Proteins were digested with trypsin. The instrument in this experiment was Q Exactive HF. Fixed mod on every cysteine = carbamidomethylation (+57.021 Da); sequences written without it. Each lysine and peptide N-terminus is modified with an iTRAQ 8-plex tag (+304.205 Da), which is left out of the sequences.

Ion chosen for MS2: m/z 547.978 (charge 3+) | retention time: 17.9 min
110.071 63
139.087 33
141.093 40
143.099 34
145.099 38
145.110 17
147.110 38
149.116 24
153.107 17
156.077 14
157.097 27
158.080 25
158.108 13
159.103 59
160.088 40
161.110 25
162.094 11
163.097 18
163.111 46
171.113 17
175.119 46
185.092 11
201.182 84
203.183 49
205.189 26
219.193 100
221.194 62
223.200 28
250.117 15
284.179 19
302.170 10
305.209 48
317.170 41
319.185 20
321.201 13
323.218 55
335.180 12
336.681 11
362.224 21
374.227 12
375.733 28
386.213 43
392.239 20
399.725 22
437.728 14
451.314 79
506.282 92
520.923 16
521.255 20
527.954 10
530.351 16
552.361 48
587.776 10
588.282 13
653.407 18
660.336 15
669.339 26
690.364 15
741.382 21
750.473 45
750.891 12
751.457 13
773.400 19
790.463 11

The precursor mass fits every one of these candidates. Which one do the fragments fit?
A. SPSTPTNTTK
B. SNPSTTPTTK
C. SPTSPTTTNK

Answer B: SNPSTTPTTK. Tally of matched b and y ions: 4 for A, 7 for B and 2 for C.

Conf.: 99%
Assignments: y1 at 451.31, y2 at 552.36, y3 at 653.41, y4 2+ at 375.73, b1 at 392.24, b2 at 506.28, b4 at 690.36, b5-H2O at 773.40, intact tag at 305.21